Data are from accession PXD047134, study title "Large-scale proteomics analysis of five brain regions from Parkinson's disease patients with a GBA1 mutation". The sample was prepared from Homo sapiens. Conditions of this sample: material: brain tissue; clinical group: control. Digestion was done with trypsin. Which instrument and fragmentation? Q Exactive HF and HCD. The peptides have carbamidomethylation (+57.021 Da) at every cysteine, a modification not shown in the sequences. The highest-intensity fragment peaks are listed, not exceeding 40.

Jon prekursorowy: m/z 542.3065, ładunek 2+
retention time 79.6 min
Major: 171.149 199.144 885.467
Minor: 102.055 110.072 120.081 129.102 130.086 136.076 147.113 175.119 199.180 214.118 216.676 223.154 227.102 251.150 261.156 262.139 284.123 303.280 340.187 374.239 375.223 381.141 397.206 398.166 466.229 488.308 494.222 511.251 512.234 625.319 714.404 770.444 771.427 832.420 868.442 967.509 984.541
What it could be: {"VVNGPEILN[Deamidated]K": 0.98}
Mods: deamidation on N9
Chemical formula: C48H82N12O16
Error: +1.2 ppm
Backbone bonds with an ion: 8 of 9
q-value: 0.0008
Source protein: Vesicle-fusing ATPase (NSF, P46459)
Location: 284-293
Species: Homo sapiens
Neutral mass: 1082.598 Da
Order not fixed by the main ion series: P5-E6
Peak assignments: Imm-E 102.055 | y1-H2O 129.102 | y1-NH3 130.086 | y1 147.113 | a2 171.149 | b2 199.144 | int. VN 214.118 | int. PE 227.102 | y2 262.139 | int. GPE 284.123 | int. PEI 340.187 | y3 375.223 | int. GPEI 397.206 | int. NGPE 398.166 | y4 488.308 | y6 714.404 | y7 771.427 | y8-NH3 868.442 | y8 885.467 | y9-NH3 967.509 | y9 984.541